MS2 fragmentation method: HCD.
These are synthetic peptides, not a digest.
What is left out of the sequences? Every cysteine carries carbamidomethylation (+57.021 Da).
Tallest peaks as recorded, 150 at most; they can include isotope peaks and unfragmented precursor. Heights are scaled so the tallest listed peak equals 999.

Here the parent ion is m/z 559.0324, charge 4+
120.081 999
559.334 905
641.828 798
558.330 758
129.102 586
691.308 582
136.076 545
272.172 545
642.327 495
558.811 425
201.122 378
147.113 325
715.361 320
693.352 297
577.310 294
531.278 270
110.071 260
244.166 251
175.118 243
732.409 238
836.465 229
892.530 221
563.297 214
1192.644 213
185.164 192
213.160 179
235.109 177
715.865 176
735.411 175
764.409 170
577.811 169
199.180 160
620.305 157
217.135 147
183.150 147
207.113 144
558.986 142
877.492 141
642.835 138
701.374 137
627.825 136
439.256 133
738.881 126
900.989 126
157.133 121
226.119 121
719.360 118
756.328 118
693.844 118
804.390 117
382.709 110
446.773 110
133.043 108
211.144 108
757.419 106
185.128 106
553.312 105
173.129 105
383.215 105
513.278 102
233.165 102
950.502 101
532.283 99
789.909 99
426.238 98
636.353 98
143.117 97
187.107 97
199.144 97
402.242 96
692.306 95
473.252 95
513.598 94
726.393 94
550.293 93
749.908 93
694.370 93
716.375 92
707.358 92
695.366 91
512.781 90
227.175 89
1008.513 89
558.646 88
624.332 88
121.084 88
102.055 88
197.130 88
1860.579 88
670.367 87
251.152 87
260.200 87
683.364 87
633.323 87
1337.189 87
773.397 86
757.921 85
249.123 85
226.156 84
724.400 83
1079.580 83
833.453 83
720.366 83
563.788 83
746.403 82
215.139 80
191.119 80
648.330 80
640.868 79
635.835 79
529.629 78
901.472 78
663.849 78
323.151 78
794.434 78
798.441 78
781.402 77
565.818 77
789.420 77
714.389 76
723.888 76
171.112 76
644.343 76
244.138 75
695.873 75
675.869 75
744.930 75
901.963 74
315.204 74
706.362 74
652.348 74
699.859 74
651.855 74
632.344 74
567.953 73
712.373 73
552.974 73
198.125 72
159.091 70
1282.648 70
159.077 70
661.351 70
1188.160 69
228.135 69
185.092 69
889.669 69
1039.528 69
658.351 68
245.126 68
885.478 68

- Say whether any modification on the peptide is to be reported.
  None to report.

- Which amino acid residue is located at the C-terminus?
  K, lysine.

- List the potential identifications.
  LASRAHQIFEEFICSEAPK
Estimated probability: 99%

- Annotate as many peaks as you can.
  imm F 120.081; b11^2+ 641.828; y1-18 129.102; y6 691.308; b11^2+ isotope 642.327; y1 147.113; b12^2+ 715.361; b10^2+ 577.310; y5 531.278; imm H 110.071; y2 244.166; b12^2+ isotope 715.865; b7 764.409; b10^2+ isotope 577.811; b8 877.492; b8^2+ 439.256; a2 157.133; y7 804.390; b7^2+ 382.709; imm C(cam) 133.043; b2 185.128; b7^2+ isotope 383.215; b9^2+ isotope 513.278; y5 isotope 532.283; y4-18 426.238; b6 636.353; y6 isotope 692.306; y18^3+ 707.358; b9^2+ 512.781; imm F isotope 121.084; imm E 102.055; b11-17^2+ 633.323; y2-18 226.156; b7-18 746.403; y3 315.204; b12-18^2+ 706.362; b11 1282.648

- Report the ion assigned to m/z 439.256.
  The ion b8^2+ accounts for m/z 439.256: the first 8 residues (LASRAHQI), charge 2+.

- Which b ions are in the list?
  b2, b6, b7, b8, b9, b10, b11 and b12.